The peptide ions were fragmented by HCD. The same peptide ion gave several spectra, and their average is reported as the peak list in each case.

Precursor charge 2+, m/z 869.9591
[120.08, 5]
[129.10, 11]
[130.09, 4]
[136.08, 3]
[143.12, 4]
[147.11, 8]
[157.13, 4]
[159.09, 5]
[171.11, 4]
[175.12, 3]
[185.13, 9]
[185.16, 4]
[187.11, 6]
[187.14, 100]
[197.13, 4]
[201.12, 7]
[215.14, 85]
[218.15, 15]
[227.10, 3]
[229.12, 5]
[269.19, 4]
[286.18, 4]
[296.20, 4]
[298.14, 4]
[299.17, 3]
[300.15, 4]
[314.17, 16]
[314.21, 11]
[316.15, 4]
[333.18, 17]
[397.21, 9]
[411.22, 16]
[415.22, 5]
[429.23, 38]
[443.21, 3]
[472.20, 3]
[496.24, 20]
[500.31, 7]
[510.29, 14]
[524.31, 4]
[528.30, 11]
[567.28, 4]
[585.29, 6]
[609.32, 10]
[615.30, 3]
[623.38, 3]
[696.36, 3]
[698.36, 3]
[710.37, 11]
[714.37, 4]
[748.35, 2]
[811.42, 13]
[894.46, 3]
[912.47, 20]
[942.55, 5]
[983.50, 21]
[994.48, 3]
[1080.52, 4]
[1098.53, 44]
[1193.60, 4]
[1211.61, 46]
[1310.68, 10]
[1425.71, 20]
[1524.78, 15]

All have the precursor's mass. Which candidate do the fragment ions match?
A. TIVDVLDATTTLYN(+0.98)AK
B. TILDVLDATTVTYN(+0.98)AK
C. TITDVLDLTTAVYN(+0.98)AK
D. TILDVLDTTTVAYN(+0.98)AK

TIVDVLDATTTLYN(+0.98)AK, listed as A. Ion matches (b and y): 18 for A, 8 for B, 6 for C and 7 for D.

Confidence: high
Explained peaks: 187.14 is a2, 215.14 is b2, 1211.61 is y11, 1098.53 is y10, 429.23 is b4, 983.50 is y9, 912.47 is y8, 496.24 is y4, 1425.71 is y13, 333.18 is y3, 411.22 is b4-H2O, 314.17 is int VDV, 1524.78 is y14, 218.15 is y2, 510.29 is b5-H2O, 811.42 is y7, 528.30 is b5, 129.10 is y1-H2O, 710.37 is y6, 314.21 is b3, 609.32 is y5, 1310.68 is y12, 147.11 is y1, 500.31 is a5, 201.12 is y2-NH3, 229.12 is int LD, 316.15 is y3-NH3, 197.13 is b2-H2O, 296.20 is b3-H2O, 300.15 is int LDA, 1193.60 is y11-H2O, 130.09 is y1-NH3, 1080.52 is y10-H2O, 136.08 is immonium Y, 894.46 is y8-H2O, 443.21 is int DVLD, 623.38 is b6-H2O